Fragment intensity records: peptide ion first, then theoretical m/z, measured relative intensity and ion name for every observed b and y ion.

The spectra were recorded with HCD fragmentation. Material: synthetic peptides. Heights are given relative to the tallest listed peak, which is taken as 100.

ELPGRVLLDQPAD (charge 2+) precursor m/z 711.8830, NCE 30
302.135 [100] [y3], 1121.631 [48] [b10],
993.573 [25] [b9], 1180.632 [16] [y11],
243.134 [13] [b2], 590.820 [13] [y11(2+)],
878.546 [10] [b8], 205.082 [9] [y2],
765.462 [7] [b7], 430.193 [4] [y4],
561.319 [4] [b10(2+)], 397.208 [3] [b4],
553.309 [3] [b5], 609.846 [2] [b11(2+)],
652.378 [2] [b6], 1083.579 [2] [y10],
658.304 [1] [y6]

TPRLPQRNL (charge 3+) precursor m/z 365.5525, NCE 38
627.357 [100] [y5], 497.301 [83] [y8(2+)],
740.441 [39] [y6], 530.305 [37] [y4],
402.246 [29] [y3], 355.209 [27] [b3],
448.775 [20] [y7(2+)], 468.293 [17] [b4],
132.102 [9] [y1], 314.182 [7] [y5(2+)],
425.256 [6] [b7(2+)], 246.145 [4] [y2],
178.108 [3] [b3(2+)], 199.108 [1] [b2]

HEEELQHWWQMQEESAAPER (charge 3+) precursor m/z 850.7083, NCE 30
1275.563 [100] [y11], 766.337 [74] [b6],
638.278 [71] [b5], 1147.505 [61] [y10],
452.201 [60] [b7(2+)], 545.241 [56] [b8(2+)],
702.310 [56] [b10(2+)], 267.109 [49] [b2],
888.406 [49] [y8], 759.363 [46] [y7],
903.396 [45] [b7], 1461.643 [44] [y12],
630.321 [42] [y6], 1016.464 [39] [y9],
401.214 [36] [y3], 175.119 [21] [y1],
472.251 [18] [y4], 543.289 [18] [y5],
525.194 [17] [b4], 1207.029 [15] [y19(2+)],
1089.475 [13] [b8], 767.830 [12] [b11(2+)],
892.894 [12] [y14(2+)], 1142.508 [10] [y18(2+)],
1647.722 [10] [y13], 831.860 [6] [b12(2+)],
896.381 [5] [b13(2+)], 960.902 [4] [b14(2+)]

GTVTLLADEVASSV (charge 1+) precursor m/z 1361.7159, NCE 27
900.467 [100] [b9], 999.536 [70] [b10],
585.361 [46] [b6], 656.398 [39] [b7],
1070.573 [35] [b11], 771.425 [33] [b8],
472.277 [30] [b5], 1157.605 [15] [b12]